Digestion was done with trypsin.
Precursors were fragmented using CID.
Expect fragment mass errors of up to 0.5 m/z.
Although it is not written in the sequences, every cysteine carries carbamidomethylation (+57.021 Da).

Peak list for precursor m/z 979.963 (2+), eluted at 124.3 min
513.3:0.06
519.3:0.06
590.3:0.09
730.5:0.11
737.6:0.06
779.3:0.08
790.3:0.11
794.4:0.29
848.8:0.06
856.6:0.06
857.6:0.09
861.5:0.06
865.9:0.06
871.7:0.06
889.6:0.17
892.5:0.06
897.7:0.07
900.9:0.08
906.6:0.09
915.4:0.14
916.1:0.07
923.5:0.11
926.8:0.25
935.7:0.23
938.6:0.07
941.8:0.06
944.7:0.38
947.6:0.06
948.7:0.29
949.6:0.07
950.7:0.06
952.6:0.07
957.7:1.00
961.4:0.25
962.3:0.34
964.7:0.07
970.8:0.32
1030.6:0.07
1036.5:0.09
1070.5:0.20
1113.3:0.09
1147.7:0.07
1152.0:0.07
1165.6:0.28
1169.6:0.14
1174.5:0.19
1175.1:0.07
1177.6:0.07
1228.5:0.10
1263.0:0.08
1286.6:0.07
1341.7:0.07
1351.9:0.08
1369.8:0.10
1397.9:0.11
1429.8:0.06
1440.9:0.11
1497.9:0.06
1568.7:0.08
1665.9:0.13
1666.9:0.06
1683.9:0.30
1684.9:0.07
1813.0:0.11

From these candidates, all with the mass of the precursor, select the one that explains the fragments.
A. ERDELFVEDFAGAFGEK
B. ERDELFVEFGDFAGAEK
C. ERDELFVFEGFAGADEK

Pick C, ERDELFVFEGFAGADEK. Matched b and y ion counts: 11 for A, 13 for B and 20 for C.

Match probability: 0.99
Peak annotations:
519.3	y5
590.3	y6 +A
737.6	y7 +F
794.4	y8 +G
923.5	y9 +E
1070.5	y10 +F
1169.6	y11 +V
1429.8	y13 +LF
915.4	y16++ +RDE
790.3	b6
889.6	b7 +V
1036.5	b8 +F
1165.6	b9 +E
1369.8	b11 +GF
1440.9	b12 +A
1497.9	b13 +G
1568.7	b14 +A
1683.9	b15 +D
1813.0	b16 +E
513.3	b4-NH3
1147.7	b9-H2O
1351.9	b11-H2O
1665.9	b15-H2O
861.5	a7
1341.7	a11
906.6	y16-H2O++ or y9-NH3
970.8	precursor-H2O++
1684.9	b15 isotope